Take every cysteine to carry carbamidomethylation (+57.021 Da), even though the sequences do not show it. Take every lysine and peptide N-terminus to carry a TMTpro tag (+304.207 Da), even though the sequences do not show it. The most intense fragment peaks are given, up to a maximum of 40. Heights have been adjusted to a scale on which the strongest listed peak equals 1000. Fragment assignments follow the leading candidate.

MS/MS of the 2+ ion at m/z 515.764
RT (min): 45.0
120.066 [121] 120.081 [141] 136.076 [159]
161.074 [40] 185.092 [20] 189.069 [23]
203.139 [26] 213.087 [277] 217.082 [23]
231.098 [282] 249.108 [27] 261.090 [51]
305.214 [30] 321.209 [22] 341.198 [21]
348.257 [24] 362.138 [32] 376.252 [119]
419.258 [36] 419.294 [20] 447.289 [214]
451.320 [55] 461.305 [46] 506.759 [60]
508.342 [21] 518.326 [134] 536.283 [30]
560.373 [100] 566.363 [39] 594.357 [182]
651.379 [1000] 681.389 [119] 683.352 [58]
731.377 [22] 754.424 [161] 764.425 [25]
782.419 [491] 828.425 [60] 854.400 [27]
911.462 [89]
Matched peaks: [(120.066, "y1 +T"), (249.108, "y2 +E"), (376.252, "b1 +A"), (447.289, "b2 +A"), (594.357, "b3 +F"), (651.379, "b4 +G"), (782.419, "b5 +M"), (911.462, "b6 +E"), (231.098, "y2-H2O"), (362.138, "y3-H2O"), (348.257, "a1"), (419.294, "a2"), (566.363, "a3"), (754.424, "a5"), (506.759, "prec-H2O++"), (161.074, "internal GM-CO"), (189.069, "internal GM"), (261.090, "internal ME"), (120.081, "F immonium"), (305.214, "whole tag")]
Sequence: AAFGMET (confidence 0.99)
Formula: C39[13C]7H72N8[15N]2O14S; Calculated mass: 1029.5126 Da; Explained intensity: 71%; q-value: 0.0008; Protein match: Cholesterol 24-hydroxylase (Cyp46a1, Q9WVK8); Location: 195-201; Cleavage: one end was not made by the enzyme; Order not shown by the fragments: none

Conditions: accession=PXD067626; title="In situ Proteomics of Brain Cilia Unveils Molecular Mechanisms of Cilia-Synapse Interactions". Origin (species): Mus musculus. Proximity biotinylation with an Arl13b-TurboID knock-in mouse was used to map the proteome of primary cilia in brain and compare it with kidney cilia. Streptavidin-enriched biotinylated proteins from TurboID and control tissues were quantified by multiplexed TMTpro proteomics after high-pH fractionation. Conditions of this sample: extract: streptavidin-enriched biotinylated proteins; fraction: fraction 5. The proteins had been digested by trypsin. Fragmentation was done with HCD.